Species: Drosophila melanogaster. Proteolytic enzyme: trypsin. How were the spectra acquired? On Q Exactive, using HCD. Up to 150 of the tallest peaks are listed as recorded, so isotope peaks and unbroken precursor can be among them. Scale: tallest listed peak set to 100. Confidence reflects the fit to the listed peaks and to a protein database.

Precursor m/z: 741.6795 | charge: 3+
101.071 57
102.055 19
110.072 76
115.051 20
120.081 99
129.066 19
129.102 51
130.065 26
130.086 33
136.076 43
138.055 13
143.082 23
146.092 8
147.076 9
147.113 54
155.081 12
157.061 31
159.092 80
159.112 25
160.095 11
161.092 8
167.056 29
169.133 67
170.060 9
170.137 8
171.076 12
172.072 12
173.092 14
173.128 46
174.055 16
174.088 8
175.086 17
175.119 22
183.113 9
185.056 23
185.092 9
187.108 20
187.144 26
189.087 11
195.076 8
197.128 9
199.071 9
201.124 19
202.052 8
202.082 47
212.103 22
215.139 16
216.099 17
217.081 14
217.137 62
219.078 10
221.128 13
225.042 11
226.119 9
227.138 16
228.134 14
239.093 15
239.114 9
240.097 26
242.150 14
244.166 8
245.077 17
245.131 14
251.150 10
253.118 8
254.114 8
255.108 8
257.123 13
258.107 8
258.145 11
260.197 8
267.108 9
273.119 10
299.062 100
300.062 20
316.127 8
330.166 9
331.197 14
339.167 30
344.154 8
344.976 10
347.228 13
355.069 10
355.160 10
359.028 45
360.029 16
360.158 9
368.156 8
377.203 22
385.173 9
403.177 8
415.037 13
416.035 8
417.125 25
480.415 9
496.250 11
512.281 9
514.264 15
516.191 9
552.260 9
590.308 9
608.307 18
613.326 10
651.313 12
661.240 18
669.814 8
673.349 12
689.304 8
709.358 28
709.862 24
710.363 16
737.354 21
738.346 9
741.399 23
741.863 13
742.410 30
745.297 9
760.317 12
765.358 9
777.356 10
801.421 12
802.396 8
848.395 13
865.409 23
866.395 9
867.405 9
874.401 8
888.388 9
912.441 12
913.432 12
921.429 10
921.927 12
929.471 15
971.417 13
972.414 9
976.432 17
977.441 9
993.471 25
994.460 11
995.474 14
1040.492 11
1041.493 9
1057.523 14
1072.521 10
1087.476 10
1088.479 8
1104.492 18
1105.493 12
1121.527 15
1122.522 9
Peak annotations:
147.113 → y1 +K
260.197 → y2 +I
347.228 → y3 +S
608.307 → y5 +NM[Oxidation]
737.354 → y6 +E
865.409 → y7 +Q
993.471 → y8 +Q
1121.527 → y9 +Q
245.131 → b2 +LM
360.158 → b3 +D
760.317 → b7
888.388 → b8 +Q
129.102 → y1-H2O
130.086 → y1-NH3
673.349 → y6-CH4SO
929.471 → y8-CH4SO
976.432 → y8-NH3
1057.523 → y9-CH4SO
1104.492 → y9-NH3
552.260 → y9-H2O^2
971.417 → b9-H2O
217.137 → a2
101.071 → immonium Q
102.055 → immonium E
972.414 → b9-H2O iso1
977.441 → y8-NH3 iso1
1105.493 → y9-NH3 iso1
1122.522 → y9 iso1
Interpretation: LMDEGDVQTLQQQENM[Oxidation]SIK (high)
Molecular formula: C90H151N25O36S2
Matched intensity: 22%
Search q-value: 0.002
Source protein: Poly(U)-binding-splicing factor hfp (hfp, Q8T6B9)
Position in protein: 500-518
Species: Drosophila melanogaster
Neutral mass: 2222.017 Da